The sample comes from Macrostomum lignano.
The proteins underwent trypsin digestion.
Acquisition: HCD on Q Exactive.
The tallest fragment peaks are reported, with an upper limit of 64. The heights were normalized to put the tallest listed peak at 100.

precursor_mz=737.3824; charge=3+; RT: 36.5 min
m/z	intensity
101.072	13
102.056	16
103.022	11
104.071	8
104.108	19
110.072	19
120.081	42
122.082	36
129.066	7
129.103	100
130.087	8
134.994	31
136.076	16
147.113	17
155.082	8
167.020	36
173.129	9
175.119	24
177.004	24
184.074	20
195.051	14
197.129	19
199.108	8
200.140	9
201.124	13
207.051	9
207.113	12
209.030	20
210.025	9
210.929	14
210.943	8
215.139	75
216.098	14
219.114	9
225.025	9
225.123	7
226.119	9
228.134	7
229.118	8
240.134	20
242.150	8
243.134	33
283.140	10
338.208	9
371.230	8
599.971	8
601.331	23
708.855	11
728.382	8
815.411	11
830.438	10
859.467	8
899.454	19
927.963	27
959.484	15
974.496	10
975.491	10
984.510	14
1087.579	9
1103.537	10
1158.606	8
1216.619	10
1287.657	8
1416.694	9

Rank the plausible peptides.
EILGPANVEEAKETQPESLR (prob. 0.99)

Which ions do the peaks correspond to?
175.119 [y1+] | 601.331 [y5+] | 830.438 [y7+] | 959.484 [y8+] | 1087.579 [y9+] | 1158.606 [y10+] | 1287.657 [y11+] | 1416.694 [y12+] | 708.855 [y12++] | 815.411 [y14++] | 899.454 [y16++] | 927.963 [y17++] | 984.510 [y18++] | 243.134 [b2+] | 975.491 [y18-H2O++] | 225.123 [b2-H2O+] | 338.208 [b3-H2O+] | 102.056 [a1+] | 215.139 [a2+] | 226.119 [GPA internal] | 283.140 [PAN internal] | 101.072 [immonium Q]

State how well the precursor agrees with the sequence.
From the calculated m/z, 737.3815, an error of +1.2 ppm follows.

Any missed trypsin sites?
The peptide has 1, after K12.

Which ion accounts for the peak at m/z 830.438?
The signal at m/z 830.438 corresponds to y7+, namely the last 7 residues (TQPESLR), charge 1+.